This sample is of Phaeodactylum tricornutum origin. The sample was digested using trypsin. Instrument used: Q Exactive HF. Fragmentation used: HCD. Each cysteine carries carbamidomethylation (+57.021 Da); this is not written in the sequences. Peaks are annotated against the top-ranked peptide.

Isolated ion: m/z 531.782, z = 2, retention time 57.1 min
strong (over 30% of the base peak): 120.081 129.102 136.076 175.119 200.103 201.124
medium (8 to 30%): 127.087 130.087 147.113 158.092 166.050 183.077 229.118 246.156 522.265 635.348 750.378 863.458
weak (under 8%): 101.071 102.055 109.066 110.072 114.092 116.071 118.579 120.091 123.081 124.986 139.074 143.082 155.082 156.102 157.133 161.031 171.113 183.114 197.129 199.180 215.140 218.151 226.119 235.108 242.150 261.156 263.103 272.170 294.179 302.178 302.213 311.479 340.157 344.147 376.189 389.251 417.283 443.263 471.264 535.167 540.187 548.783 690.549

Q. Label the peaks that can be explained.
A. 175.119 y1 +R | 246.156 y2 +A | 522.265 y4 +FE | 635.348 y5 +L | 750.378 y6 +D | 863.458 y7 +I | 200.103 b2 +AQ | 158.092 y1-NH3 | 183.077 b2-NH3 | 376.189 int. DLF | 101.071 Q immonium | 102.055 E immonium | 120.081 F immonium

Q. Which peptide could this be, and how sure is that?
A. AQIDLFEAR
How sure: confident

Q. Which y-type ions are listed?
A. y1, y2, y4, y5, y6 and y7.

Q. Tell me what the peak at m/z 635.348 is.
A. m/z 635.348 corresponds to y5, i.e. the last 5 residues (LFEAR), charge 1+.

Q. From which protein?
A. Uncharacterized protein (PTTT1_LOCUS19790, A0A8J9SUT4), residues 255 to 263.